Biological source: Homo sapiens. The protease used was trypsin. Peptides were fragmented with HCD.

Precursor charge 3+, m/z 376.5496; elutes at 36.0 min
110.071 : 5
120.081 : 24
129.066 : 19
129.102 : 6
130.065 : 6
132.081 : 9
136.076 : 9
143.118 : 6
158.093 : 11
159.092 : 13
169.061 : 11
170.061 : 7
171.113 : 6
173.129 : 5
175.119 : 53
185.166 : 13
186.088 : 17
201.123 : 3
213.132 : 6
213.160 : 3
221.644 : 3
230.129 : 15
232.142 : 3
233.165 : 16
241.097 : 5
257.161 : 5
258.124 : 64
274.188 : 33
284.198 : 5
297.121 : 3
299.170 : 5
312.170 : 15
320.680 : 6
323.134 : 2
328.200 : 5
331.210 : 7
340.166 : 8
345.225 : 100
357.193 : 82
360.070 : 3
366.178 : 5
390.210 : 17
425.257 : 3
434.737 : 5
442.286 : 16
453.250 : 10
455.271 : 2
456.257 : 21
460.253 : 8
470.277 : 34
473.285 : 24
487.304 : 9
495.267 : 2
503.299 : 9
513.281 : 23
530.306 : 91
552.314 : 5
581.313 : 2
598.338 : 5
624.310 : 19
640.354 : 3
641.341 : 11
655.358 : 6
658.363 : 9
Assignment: WAVIQGQAVR
P(correct): 99%
Also possible: none found
Mods: none | Formula: C51H82N16O13 | Calculated mass: 1126.6247 Da | Matched intensity: 70% | Protein: Mitotic interactor and substrate of PLK1 (MISP, Q8IVT2) | Position in protein: 144-153 | Protein's organism: Homo sapiens | Precursor neutral mass: 1126.627 Da
Matched peaks:
110.071 : 5 (n/a)
120.081 : 24 (n/a)
129.066 : 19 (n/a)
129.102 : 6 (n/a)
130.065 : 6 (n/a)
132.081 : 9 (n/a)
136.076 : 9 (n/a)
143.118 : 6 (int(AV-CO))
158.093 : 11 (y1-NH3)
159.092 : 13 (immonium W)
169.061 : 11 (n/a)
170.061 : 7 (n/a)
171.113 : 6 (int(AV))
173.129 : 5 (n/a)
175.119 : 53 (y1)
185.166 : 13 (int(VI-CO))
186.088 : 17 (int(QG))
201.123 : 3 (n/a)
213.132 : 6 (n/a)
213.160 : 3 (int(VI))
221.644 : 3 (n/a)
230.129 : 15 (a2)
232.142 : 3 (n/a)
233.165 : 16 (n/a)
241.097 : 5 (n/a)
257.161 : 5 (y2-NH3)
258.124 : 64 (b2)
274.188 : 33 (y2)
284.198 : 5 (int(AVI))
297.121 : 3 (n/a)
299.170 : 5 (int(IQG))
312.170 : 15 (n/a)
320.680 : 6 (n/a)
323.134 : 2 (n/a)
328.200 : 5 (y3-NH3)
331.210 : 7 (n/a)
340.166 : 8 (n/a)
345.225 : 100 (y3)
357.193 : 82 (b3)
360.070 : 3 (n/a)
366.178 : 5 (n/a)
390.210 : 17 (n/a)
425.257 : 3 (n/a)
434.737 : 5 (n/a)
442.286 : 16 (n/a)
453.250 : 10 (n/a)
455.271 : 2 (y4-H2O)
456.257 : 21 (y4-NH3)
460.253 : 8 (n/a)
470.277 : 34 (b4)
473.285 : 24 (y4)
487.304 : 9 (n/a)
495.267 : 2 (n/a)
503.299 : 9 (n/a)
513.281 : 23 (y5-NH3)
530.306 : 91 (y5)
552.314 : 5 (n/a)
581.313 : 2 (b5-NH3)
598.338 : 5 (b5)
624.310 : 19 (n/a)
640.354 : 3 (n/a)
641.341 : 11 (y6-NH3)
655.358 : 6 (b6)
658.363 : 9 (y6)